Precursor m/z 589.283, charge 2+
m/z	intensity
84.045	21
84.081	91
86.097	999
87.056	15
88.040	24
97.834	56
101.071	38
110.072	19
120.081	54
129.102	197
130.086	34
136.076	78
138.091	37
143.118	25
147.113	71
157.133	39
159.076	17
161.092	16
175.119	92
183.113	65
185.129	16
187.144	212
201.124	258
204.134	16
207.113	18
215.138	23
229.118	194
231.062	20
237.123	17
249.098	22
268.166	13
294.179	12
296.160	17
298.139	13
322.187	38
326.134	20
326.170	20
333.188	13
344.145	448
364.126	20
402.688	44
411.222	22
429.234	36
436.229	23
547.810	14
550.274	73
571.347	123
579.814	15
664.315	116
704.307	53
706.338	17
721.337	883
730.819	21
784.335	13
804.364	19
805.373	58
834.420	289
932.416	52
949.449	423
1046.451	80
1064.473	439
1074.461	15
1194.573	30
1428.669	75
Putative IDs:
1. IDDLGNNNFR [99%]
Modifications: none
Calculated monoisotopic mass: 1176.5523 Da
Bond coverage: 9 of 9
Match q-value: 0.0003
Species: Flavobacterium johnsoniae
Peak assignments: 86.097: imm L/I, 87.056: imm N, 88.040: imm D, 120.081: imm F, 175.119: y1+, 201.124: a2+, 229.118: b2+, 231.062: DD internal, 322.187: y2+, 326.134: b3-H2O+, 344.145: b3+, 436.229: y3+, 550.274: y4+, 664.315: y5+, 704.307: y6-NH3+, 721.337: y6+, 834.420: y7+, 932.416: y8-NH3+, 949.449: y8+, 1064.473: y9+

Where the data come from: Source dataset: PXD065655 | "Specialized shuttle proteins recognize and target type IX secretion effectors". The sample comes from Flavobacterium johnsoniae. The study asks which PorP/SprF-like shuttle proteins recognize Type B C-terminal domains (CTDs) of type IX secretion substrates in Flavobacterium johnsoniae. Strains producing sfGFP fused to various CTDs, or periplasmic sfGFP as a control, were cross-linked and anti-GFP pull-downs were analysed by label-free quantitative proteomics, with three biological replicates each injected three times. The sample: strain: CJ1827 (streptomycin-resistant derivative of ATCC 17061); material: cell lysate; medium: Casitone Yeast Extract (CYE); extract: anti-GFP co-immunoprecipitation after DSSO cross-linking. Proteins were subjected to digestion with trypsin. Run on Q Exactive Plus. The peak lists were processed by MaxQuant, which moves fragments of known charge to their 1+ m/z.